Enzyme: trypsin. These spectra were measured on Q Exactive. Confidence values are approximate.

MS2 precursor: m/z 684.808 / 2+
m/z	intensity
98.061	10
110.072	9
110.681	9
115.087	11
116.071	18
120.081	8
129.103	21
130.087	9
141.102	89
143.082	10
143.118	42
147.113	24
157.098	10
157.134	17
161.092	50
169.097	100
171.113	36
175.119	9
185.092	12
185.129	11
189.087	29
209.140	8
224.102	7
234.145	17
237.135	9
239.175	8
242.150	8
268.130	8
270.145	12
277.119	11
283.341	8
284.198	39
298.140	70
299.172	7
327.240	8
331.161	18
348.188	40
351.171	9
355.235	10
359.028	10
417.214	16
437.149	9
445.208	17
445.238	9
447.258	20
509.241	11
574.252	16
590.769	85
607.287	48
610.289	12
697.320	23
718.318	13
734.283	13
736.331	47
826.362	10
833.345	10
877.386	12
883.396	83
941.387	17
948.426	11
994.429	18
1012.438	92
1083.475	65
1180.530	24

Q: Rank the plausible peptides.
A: TSPAEFEC(cam)VNSK
Conf.: very strong
Lower-ranked matches: none

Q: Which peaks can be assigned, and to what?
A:
internal-PA 169.097
y8 1012.438
internal-PA-CO 141.102
y10^2+ 590.769
y7 883.396
internal-PAE 298.140
y9 1083.475
a2 161.092
y5 607.287
y6 736.331
y3 348.188
b2 189.087
y10 1180.530
y1 147.113
y1-H2O 129.103
y4 447.258
y8-H2O 994.429
y3-NH3 331.161
y2 234.145
internal-PAEF 445.208
internal-PAEFE 574.252
internal-PAEFEC(cam) 734.283
y6-H2O 718.318
internal-SP 185.092
internal-EF 277.119
internal-SP-CO 157.098
y1-NH3 130.087
internal-FEC(cam) 437.149
b3-H2O 268.130
Imm-F 120.081
Probably mixed in: GILAADESTGTM(ox)GK/2 at m/z 683.83, with b2 171.113, b3 284.198, y3 351.171, b4 355.235, y5 509.241, y6 610.289, y7 697.320, y8 826.362, y9 941.387